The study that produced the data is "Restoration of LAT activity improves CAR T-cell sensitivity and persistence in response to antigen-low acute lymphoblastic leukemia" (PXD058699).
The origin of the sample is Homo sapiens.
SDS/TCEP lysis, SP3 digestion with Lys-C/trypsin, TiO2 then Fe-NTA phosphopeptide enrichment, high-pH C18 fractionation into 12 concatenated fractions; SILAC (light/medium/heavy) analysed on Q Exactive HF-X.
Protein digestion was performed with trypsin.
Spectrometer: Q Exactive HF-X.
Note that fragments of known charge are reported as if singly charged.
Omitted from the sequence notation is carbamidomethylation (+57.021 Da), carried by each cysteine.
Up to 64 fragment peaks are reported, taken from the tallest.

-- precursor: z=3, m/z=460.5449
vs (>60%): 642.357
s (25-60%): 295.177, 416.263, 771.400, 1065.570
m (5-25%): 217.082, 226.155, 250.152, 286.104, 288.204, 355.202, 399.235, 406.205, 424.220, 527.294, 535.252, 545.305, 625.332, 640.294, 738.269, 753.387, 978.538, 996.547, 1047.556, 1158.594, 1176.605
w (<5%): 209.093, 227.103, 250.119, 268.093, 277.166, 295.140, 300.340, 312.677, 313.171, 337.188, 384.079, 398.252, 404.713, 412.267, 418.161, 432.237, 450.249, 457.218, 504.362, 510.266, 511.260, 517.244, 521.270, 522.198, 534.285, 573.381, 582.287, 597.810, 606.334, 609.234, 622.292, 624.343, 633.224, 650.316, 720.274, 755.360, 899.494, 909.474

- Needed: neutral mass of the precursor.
  Using (m/z − 1.00728) × 3, the mass is 1378.613 Da.

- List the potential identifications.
  - SES[Phospho]PKEPEQLR	0.99

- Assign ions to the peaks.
  y2 288.204; y3 416.263; y4 545.305; y5 642.357; y6 771.400; y7 899.494; y7^2+ 450.249; y8 996.547; b2 217.082; b3 384.079; b5 609.234; b6 738.269; b7^2+ 418.161; y3-H2O 398.252; y3-NH3 399.235; y4-H2O 527.294; y5-H2O 624.343; y5-NH3 625.332; y5-H2O^2+ 312.677; y5-NH3^2+ 313.171; y6-H2O 753.387; y8-H2O 978.538; y9-H3PO4 1065.570; y10-H3PO4^2+ 597.810; b3-H3PO4 286.104; b6-H3PO4 640.294; internal EP-H2O 209.093; internal PK 226.155; internal EP 227.103; internal ES[Phospho]PK 522.198

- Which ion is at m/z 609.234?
  The peak at m/z 609.234 is the ion b5, which here means the first 5 residues (SESPK), charge 1+.